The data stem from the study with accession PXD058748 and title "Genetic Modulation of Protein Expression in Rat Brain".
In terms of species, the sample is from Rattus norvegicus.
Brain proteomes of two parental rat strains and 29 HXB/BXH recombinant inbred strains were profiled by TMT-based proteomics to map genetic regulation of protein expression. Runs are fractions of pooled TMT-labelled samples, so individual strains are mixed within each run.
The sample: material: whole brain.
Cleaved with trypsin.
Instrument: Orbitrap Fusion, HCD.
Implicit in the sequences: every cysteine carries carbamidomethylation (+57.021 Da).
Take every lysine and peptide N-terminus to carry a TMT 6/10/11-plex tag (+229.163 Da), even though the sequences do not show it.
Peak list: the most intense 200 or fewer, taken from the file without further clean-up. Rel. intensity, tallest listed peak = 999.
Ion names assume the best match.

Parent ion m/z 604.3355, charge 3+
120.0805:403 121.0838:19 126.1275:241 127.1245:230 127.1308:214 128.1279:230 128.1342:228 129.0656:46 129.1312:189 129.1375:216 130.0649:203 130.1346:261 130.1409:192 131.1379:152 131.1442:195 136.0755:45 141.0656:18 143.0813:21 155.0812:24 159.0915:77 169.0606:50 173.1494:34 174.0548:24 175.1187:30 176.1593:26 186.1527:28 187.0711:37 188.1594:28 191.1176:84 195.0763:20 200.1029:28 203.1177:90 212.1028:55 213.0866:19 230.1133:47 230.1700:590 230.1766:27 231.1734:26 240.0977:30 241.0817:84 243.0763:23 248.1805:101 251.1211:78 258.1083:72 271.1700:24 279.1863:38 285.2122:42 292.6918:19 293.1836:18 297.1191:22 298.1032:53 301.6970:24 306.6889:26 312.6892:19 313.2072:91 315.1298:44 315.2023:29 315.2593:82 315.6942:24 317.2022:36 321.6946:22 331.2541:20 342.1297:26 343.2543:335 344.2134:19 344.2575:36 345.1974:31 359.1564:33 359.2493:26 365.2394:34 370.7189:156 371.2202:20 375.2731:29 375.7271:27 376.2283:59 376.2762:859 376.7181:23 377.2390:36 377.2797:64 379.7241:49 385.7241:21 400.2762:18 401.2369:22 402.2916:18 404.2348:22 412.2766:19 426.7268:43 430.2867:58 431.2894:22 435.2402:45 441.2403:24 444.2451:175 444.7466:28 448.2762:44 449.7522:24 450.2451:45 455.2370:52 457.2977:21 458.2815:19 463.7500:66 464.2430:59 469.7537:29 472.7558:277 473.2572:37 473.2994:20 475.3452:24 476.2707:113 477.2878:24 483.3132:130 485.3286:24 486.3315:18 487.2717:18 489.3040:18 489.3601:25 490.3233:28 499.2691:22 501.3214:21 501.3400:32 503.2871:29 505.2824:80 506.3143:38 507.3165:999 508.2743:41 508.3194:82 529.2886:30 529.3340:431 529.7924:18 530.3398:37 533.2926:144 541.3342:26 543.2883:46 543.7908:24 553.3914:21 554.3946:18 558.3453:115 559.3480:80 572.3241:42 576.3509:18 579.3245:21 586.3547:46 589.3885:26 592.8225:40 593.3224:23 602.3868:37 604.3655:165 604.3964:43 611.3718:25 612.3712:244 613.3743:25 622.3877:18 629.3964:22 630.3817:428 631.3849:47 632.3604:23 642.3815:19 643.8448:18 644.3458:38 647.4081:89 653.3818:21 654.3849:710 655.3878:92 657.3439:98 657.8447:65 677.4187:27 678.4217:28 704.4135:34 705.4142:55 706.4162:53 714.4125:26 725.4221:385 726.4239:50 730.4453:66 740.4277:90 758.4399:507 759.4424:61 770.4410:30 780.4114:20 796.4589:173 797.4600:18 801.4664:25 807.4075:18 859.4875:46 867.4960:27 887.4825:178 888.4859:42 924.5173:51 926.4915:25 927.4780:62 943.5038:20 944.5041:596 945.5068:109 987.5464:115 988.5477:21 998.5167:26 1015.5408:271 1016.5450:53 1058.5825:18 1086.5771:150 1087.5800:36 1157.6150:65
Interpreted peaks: 376.2762 = y1 +K, 507.3165 = y2 +M, 654.3849 = y3 +F, 725.4221 = y4 +A, 796.4589 = y5 +A, 867.4960 = y6 +A, 924.5173 = y7 +G, 343.2543 = b1 +L, 529.3340 = b2 +W, 630.3817 = b3 +T, 758.4399 = b4 +Q, 887.4825 = b5 +E, 944.5041 = b6 +G, 1015.5408 = b7 +A, 1086.5771 = b8 +A, 1157.6150 = b9 +A, 359.2493 = y1-NH3, 489.3040 = y2-H2O, 612.3712 = b3-H2O, 740.4277 = b4-H2O, 926.4915 = b6-H2O, 927.4780 = b6-NH3, 998.5167 = b7-NH3, 315.2593 = a1, 501.3400 = a2, 602.3868 = a3, 730.4453 = a4, 859.4875 = a5, 987.5464 = a7, 1058.5825 = a8, 129.0656 = internal GA, 143.0813 = internal AA, 169.0606 = internal EG-H2O, 187.0711 = internal EG, 200.1029 = internal GAA, 212.1028 = internal TQ-H2O, 230.1133 = internal TQ, 240.0977 = internal QE-H2O, 258.1083 = internal QE, 297.1191 = internal QEG-H2O, 315.1298 = internal QEG, 359.1564 = internal TQE, 120.0805 = imm. F, 159.0915 = imm. W, 230.1700 = cleaved tag, 126.1275 = reporter, 127.1245 = reporter, 127.1308 = reporter, 128.1279 = reporter, 128.1342 = reporter, 129.1312 = reporter, 129.1375 = reporter, 130.1346 = reporter, 130.1409 = reporter, 131.1379 = reporter, 131.1442 = reporter, 121.0838 = imm. F isotope, 231.1734 = cleaved tag isotope, 344.2575 = b1 isotope, 377.2797 = y1 isotope, 508.3194 = y2 isotope, 530.3398 = b2 isotope, 613.3743 = b3-H2O isotope, 631.3849 = b3 isotope, 655.3878 = y3 isotope, 726.4239 = y4 isotope, 759.4424 = b4 isotope, 797.4600 = y5 isotope, 888.4859 = b5 isotope, 945.5068 = b6 isotope, 988.5477 = a7 isotope, 1016.5450 = b7 isotope, 1087.5800 = b8 isotope
Putative peptide: LWTQEGAAAFMK
Est. probability: 99%
Chemical formula: C78[13C]8H133N17[15N]2O21S
Matched intensity: 68%
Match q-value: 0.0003
Protein match: Mitochondrial glutamate carrier 2 (Slc25a18, Q505J6)
Position in protein: 276-287